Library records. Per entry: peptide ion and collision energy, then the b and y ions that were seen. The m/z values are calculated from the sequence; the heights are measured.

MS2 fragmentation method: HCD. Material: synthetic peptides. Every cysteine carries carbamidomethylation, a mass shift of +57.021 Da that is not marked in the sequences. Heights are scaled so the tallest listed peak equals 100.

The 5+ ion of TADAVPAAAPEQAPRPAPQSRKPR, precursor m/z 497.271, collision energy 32
m/z: 173.092; Int: 4 (b2)
m/z: 175.119; Int: 1 (y1)
m/z: 288.119; Int: 7 (b3)
m/z: 322.204; Int: 1 (y5++)
m/z: 359.156; Int: 9 (b4)
m/z: 400.267; Int: 1 (y3)
m/z: 430.590; Int: 1 (y11+++)
m/z: 434.759; Int: 1 (y7++)
m/z: 454.269; Int: 1 (y12+++)
m/z: 458.225; Int: 12 (b5)
m/z: 496.955; Int: 10 (y13+++)
m/z: 518.804; Int: 1 (y9++)
m/z: 539.969; Int: 9 (y14+++)
m/z: 555.277; Int: 2 (b6)
m/z: 572.320; Int: 100 (y15+++)
m/z: 595.999; Int: 21 (y16+++)
m/z: 619.678; Int: 24 (y17+++)
m/z: 626.314; Int: 5 (b7)
m/z: 643.357; Int: 12 (y18+++)
m/z: 645.381; Int: 1 (y11++)
m/z: 675.708; Int: 5 (y19+++)
m/z: 680.900; Int: 1 (y12++)
m/z: 697.352; Int: 3 (b8)
m/z: 744.929; Int: 1 (y13++)
m/z: 809.450; Int: 1 (y14++)
m/z: 857.977; Int: 3 (y15++)
m/z: 893.495; Int: 1 (y16++)
m/z: 929.014; Int: 1 (y17++)
m/z: 964.532; Int: 1 (y18++)

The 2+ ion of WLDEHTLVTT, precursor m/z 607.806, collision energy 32
m/z: 120.066; Int: 36 (y1)
m/z: 221.113; Int: 100 (y2)
m/z: 300.171; Int: 12 (b2)
m/z: 320.182; Int: 2 (y3)
m/z: 391.677; Int: 11 (b6++)
m/z: 415.198; Int: 2 (b3)
m/z: 448.219; Int: 7 (b7++)
m/z: 497.753; Int: 3 (b8++)
m/z: 548.277; Int: 11 (b9++)
m/z: 671.372; Int: 4 (y6)
m/z: 681.299; Int: 11 (b5)
m/z: 782.347; Int: 35 (b6)
m/z: 800.415; Int: 3 (y7)
m/z: 895.431; Int: 50 (b7)
m/z: 915.442; Int: 14 (y8)
m/z: 994.499; Int: 45 (b8)
m/z: 1028.526; Int: 10 (y9)
m/z: 1095.547; Int: 3 (b9)

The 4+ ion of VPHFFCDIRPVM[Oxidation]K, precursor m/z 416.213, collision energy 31
m/z: 147.113; Int: 33 (y1)
m/z: 197.128; Int: 6 (b2)
m/z: 294.148; Int: 10 (y2)
m/z: 334.187; Int: 4 (b3)
m/z: 380.231; Int: 100 (y6++)
m/z: 437.744; Int: 5 (y7++)
m/z: 481.256; Int: 4 (b4)
m/z: 489.241; Int: 33 (y11+++)
m/z: 490.269; Int: 11 (y4)
m/z: 517.760; Int: 10 (y8++)
m/z: 521.592; Int: 22 (y12+++)
m/z: 586.787; Int: 7 (b9++)
m/z: 591.294; Int: 20 (y9++)
m/z: 628.324; Int: 5 (b5)
m/z: 635.313; Int: 14 (b10++)
m/z: 646.370; Int: 9 (y5)
m/z: 664.828; Int: 35 (y10++)
m/z: 733.358; Int: 13 (y11++)
m/z: 759.455; Int: 9 (y6)
m/z: 874.482; Int: 9 (y7)
m/z: 1034.512; Int: 10 (y8)
m/z: 1181.581; Int: 2 (y9)

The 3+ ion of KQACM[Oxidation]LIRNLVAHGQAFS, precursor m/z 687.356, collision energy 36
m/z: 106.050; Int: 11 (y1)
m/z: 110.071; Int: 100 (imm. H)
m/z: 253.118; Int: 22 (y2)
m/z: 257.161; Int: 9 (b2)
m/z: 318.136; Int: 3 (b5++)
m/z: 324.155; Int: 4 (y3)
m/z: 328.198; Int: 4 (b3)
m/z: 359.169; Int: 2 (y7++)
m/z: 566.292; Int: 3 (b9++)
m/z: 600.318; Int: 6 (y11++)
m/z: 622.834; Int: 12 (b10++)
m/z: 646.294; Int: 10 (y6)
m/z: 672.368; Int: 16 (b11++)
m/z: 707.887; Int: 29 (b12++)
m/z: 776.416; Int: 16 (b13++)
m/z: 804.927; Int: 18 (b14++)
m/z: 868.956; Int: 4 (b15++)
m/z: 902.453; Int: 4 (y16++)
m/z: 904.475; Int: 6 (b16++)
m/z: 966.483; Int: 4 (y17++)

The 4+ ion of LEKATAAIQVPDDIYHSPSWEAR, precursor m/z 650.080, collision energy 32
m/z: 175.119; Int: 7 (y1)
m/z: 243.134; Int: 4 (b2)
m/z: 246.156; Int: 14 (y2)
m/z: 307.679; Int: 1 (b6++)
m/z: 343.198; Int: 6 (b7++)
m/z: 371.229; Int: 2 (b3)
m/z: 373.185; Int: 4 (y6++)
m/z: 375.199; Int: 2 (y3)
m/z: 399.740; Int: 8 (b8++)
m/z: 416.701; Int: 1 (y7++)
m/z: 442.266; Int: 3 (b4)
m/z: 463.769; Int: 10 (b9++)
m/z: 485.230; Int: 5 (y8++)
m/z: 513.303; Int: 4 (b10++)
m/z: 524.907; Int: 16 (y13+++)
m/z: 543.314; Int: 2 (b5)
m/z: 557.930; Int: 1 (y14+++)
m/z: 561.278; Int: 2 (y4)
m/z: 566.762; Int: 4 (y9++)
m/z: 614.351; Int: 6 (b6)
m/z: 623.304; Int: 5 (y10++)
m/z: 648.310; Int: 3 (y5)
m/z: 680.818; Int: 10 (y11++)
m/z: 685.388; Int: 50 (b7)
m/z: 738.331; Int: 10 (y12++)
m/z: 745.363; Int: 33 (y6)
m/z: 786.857; Int: 100 (y13++)
m/z: 798.472; Int: 19 (b8)
m/z: 832.395; Int: 32 (y7)
m/z: 836.392; Int: 19 (y14++)
m/z: 900.421; Int: 2 (y15++)
m/z: 926.531; Int: 15 (b9)
m/z: 969.454; Int: 22 (y8)
m/z: 1025.599; Int: 2 (b10)
m/z: 1132.517; Int: 12 (y9)
m/z: 1245.601; Int: 2 (y10)
m/z: 1360.628; Int: 1 (y11)
m/z: 1475.655; Int: 1 (y12)
m/z: 1572.708; Int: 2 (y13)

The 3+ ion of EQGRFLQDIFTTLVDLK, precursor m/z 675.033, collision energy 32
m/z: 147.113; Int: 20 (y1)
m/z: 258.108; Int: 8 (b2)
m/z: 260.197; Int: 40 (y2)
m/z: 375.224; Int: 31 (y3)
m/z: 430.225; Int: 3 (b7++)
m/z: 471.231; Int: 3 (b4)
m/z: 474.292; Int: 26 (y4)
m/z: 487.738; Int: 22 (b8++)
m/z: 544.280; Int: 7 (b9++)
m/z: 587.376; Int: 26 (y5)
m/z: 618.299; Int: 5 (b5)
m/z: 688.424; Int: 42 (y6)
m/z: 703.401; Int: 4 (y12++)
m/z: 731.383; Int: 14 (b6)
m/z: 789.472; Int: 77 (y7)
m/z: 859.442; Int: 10 (b7)
m/z: 883.496; Int: 14 (y15++)
m/z: 936.540; Int: 100 (y8)
m/z: 974.469; Int: 85 (b8)
m/z: 1049.624; Int: 6 (y9)
m/z: 1087.553; Int: 25 (b9)
m/z: 1164.651; Int: 14 (y10)
m/z: 1234.621; Int: 4 (b10)
m/z: 1292.710; Int: 4 (y11)

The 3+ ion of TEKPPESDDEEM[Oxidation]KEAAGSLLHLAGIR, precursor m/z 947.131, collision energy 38
m/z: 175.119; Int: 60 (y1)
m/z: 231.098; Int: 28 (b2)
m/z: 333.706; Int: 18 (y6++)
m/z: 345.224; Int: 21 (y3)
m/z: 416.262; Int: 41 (y4)
m/z: 456.245; Int: 19 (b4)
m/z: 529.346; Int: 44 (y5)
m/z: 666.405; Int: 57 (y6)
m/z: 779.489; Int: 43 (y7)
m/z: 892.573; Int: 18 (y8)
m/z: 979.605; Int: 18 (y9)
m/z: 1036.626; Int: 93 (y10)
m/z: 1107.663; Int: 66 (y11)
m/z: 1178.700; Int: 100 (y12)
m/z: 1307.743; Int: 69 (y13)
m/z: 1435.838; Int: 29 (y14)

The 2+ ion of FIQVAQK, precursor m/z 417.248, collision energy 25
m/z: 147.113; Int: 6 (y1)
m/z: 261.160; Int: 23 (b2)
m/z: 275.171; Int: 5 (y2)
m/z: 287.171; Int: 2 (y5++)
m/z: 343.713; Int: 5 (y6++)
m/z: 346.208; Int: 16 (y3)
m/z: 389.218; Int: 9 (b3)
m/z: 445.277; Int: 24 (y4)
m/z: 488.287; Int: 2 (b4)
m/z: 559.324; Int: 1 (b5)
m/z: 573.336; Int: 100 (y5)
m/z: 686.420; Int: 17 (y6)

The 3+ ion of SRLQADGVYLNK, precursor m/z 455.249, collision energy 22
m/z: 147.113; Int: 3 (y1)
m/z: 243.145; Int: 2 (b4++)
m/z: 261.156; Int: 17 (y2)
m/z: 269.155; Int: 17 (y4++)
m/z: 278.664; Int: 3 (b5++)
m/z: 318.689; Int: 3 (y5++)
m/z: 336.177; Int: 7 (b6++)
m/z: 347.200; Int: 2 (y6++)
m/z: 364.688; Int: 3 (b7++)
m/z: 374.240; Int: 19 (y3)
m/z: 404.714; Int: 3 (y7++)
m/z: 414.222; Int: 3 (b8++)
m/z: 485.283; Int: 22 (b4)
m/z: 495.754; Int: 2 (b9++)
m/z: 537.303; Int: 100 (y4)
m/z: 556.320; Int: 13 (b5)
m/z: 636.372; Int: 6 (y5)
m/z: 671.347; Int: 12 (b6)
m/z: 693.393; Int: 23 (y6)
m/z: 728.369; Int: 37 (b7)
m/z: 808.420; Int: 6 (y7)
m/z: 827.437; Int: 11 (b8)
m/z: 879.457; Int: 2 (y8)